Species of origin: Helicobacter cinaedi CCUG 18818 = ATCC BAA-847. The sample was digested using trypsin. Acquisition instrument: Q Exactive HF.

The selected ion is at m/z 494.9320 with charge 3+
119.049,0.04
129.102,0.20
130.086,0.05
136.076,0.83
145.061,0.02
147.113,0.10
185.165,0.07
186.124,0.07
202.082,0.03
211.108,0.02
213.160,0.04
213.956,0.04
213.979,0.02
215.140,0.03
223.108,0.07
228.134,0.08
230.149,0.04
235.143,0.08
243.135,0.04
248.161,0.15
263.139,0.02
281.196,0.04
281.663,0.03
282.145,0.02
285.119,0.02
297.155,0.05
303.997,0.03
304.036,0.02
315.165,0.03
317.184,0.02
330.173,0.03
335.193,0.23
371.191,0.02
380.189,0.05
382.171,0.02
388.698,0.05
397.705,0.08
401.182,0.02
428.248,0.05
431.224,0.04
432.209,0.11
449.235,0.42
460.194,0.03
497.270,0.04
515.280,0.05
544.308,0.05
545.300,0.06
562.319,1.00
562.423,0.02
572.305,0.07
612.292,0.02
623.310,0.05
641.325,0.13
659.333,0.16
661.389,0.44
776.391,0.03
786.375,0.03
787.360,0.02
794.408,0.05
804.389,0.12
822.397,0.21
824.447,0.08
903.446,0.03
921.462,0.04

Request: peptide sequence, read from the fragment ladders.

The uncharged mass of the precursor at m/z 494.9320 (3+) is 1481.774 Da.

y series, C-terminal end first, starting from the mass of water plus a proton (19.018):
y1 147.113: +128.095 = K
y2 248.161: +101.048 = T
y3 335.193: +87.032 = S
y4 449.235: +114.042 = N
y5 562.319: +113.084 = L/I
y6 661.389: +99.070 = V
y7 824.447: +163.058 = Y
MH+ - last y ion: 658.33 = unidentified residues

b ladder, read from the N-terminal end, beginning with a proton (1.007):
b2 186.124: +185.117 = a gap that may be G + K (this step gives no order)
b4 428.248: +242.124 = a gap that may be E + L/I, or K + N (this step gives no order)
b5 515.280: +87.032 = S
b6 572.305: +57.025 = G
b7 659.333: +87.028 = S
b8 822.397: +163.064 = Y
b9 921.462: +99.065 = V

Partial sequence: [185.117][242.124]SGSYVLNSTK. L is written for L/I.

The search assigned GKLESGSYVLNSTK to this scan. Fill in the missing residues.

185.117 = GK (calculated 185.116)
242.124 = LE (calculated 242.127)
Calculated mass 1481.773 Da; observed 1481.774 Da.

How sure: confident
Peak assignments:
- y1-H2O, 129.102
- y1-NH3, 130.086
- imm(Y), 136.076
- internal SG, 145.061
- y1, 147.113
- internal VL-CO, 185.165
- b2, 186.124
- internal NS, 202.082
- internal VL, 213.160
- internal LE-CO, 215.140
- internal LN, 228.134
- y2-H2O, 230.149
- internal YV-CO, 235.143
- internal LE, 243.135
- y2, 248.161
- internal YV, 263.139
- b3-H2O, 281.196
- y5^2+, 281.663
- internal LNS-H2O, 297.155
- internal LNS, 315.165
- y3-H2O, 317.184
- b7^2+, 330.173
- y3, 335.193
- b4, 428.248
- y4-H2O, 431.224
- y4-NH3, 432.209
- y4, 449.235
- b5-H2O, 497.270
- b5, 515.280
- y5-H2O, 544.308
- y5-NH3, 545.300
- y5, 562.319
- b6, 572.305
- b7-H2O, 641.325
- b7, 659.333
- y6, 661.389
- a8, 794.408
- b8-H2O, 804.389
- b8, 822.397
- y7, 824.447
- b9-H2O, 903.446
- b9, 921.462